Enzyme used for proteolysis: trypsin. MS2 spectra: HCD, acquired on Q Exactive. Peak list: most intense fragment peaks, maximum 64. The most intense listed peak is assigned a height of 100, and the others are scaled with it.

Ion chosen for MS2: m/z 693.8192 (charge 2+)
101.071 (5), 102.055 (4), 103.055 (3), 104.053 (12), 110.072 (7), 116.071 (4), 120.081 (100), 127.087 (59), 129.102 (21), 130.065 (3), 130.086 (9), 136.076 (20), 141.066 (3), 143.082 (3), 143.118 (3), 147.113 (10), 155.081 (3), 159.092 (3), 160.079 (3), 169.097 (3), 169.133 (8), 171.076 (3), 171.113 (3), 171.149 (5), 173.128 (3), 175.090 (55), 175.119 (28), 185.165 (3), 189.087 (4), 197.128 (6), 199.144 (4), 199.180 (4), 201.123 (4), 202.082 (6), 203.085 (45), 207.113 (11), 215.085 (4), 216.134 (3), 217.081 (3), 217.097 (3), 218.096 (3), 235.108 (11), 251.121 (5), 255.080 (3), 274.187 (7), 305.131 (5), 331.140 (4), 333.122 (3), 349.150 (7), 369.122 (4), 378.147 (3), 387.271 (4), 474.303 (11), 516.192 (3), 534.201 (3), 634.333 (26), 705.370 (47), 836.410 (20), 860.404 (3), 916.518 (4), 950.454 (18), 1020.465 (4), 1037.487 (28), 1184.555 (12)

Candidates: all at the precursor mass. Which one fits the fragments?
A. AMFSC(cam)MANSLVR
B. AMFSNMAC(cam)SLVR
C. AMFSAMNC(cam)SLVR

AMFSNMAC(cam)SLVR, candidate B. b and y ions that find a matching peak: 8 for A, 11 for B and 9 for C.

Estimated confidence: 99%
Labelled peaks:
120.081 imm(F)
175.090 a2+
705.370 y6+
203.085 b2+
175.119 y1+
1037.487 y9+
634.333 y5+
836.410 y7+
950.454 y8+
1184.555 y10+
104.053 imm(M)
207.113 int(FS-CO)
474.303 y4+
235.108 int(FS)
349.150 int(FSN)
274.187 y2+
202.082 int(SN)
331.140 int(FSN-H2O)
1020.465 y9-NH3+
201.123 int(SL)
387.271 y3+
173.128 int(SL-CO)
534.201 b5-NH3+
333.122 int(SNM)
217.097 int(FS-H2O)